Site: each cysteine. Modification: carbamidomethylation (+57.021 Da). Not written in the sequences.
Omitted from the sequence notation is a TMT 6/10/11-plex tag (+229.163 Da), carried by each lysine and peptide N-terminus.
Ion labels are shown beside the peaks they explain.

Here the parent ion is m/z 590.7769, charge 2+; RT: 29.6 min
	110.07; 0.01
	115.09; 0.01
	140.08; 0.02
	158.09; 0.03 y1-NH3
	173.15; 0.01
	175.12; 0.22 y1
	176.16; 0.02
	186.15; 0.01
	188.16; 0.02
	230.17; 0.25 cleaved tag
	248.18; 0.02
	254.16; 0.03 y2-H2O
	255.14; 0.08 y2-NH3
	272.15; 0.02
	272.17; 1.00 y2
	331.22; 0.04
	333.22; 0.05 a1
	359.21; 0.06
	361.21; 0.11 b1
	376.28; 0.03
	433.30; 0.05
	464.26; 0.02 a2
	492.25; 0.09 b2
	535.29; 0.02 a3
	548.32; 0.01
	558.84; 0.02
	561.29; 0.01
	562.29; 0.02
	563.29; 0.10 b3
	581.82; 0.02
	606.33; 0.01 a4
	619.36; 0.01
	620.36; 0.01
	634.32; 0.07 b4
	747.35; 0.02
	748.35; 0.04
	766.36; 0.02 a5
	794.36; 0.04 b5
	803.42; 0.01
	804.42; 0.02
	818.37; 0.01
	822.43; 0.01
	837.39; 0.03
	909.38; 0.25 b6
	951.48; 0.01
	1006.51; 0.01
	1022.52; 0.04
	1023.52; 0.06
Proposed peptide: MMAACDPR [confident, 99%]
Modifications: only the fixed ones
Formula: C44[13C]4H82N13[15N]O14S3
Calculated monoisotopic mass: 1179.5402 Da
Share of listed intensity explained: 77%
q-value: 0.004
Specificity: one end was not made by the enzyme
Residues whose order the peaks leave open: none

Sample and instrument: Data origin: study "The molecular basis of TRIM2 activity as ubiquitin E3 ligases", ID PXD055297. Organisms in this study: Homo sapiens and Mus musculus. The sample: method: TMT isobaric labelling, high pH reversed-phase fractionation, nanoLC-MS/MS DDA; fraction: fraction 10. Peptides were produced with trypsin as the protease. Fragmentation type: HCD.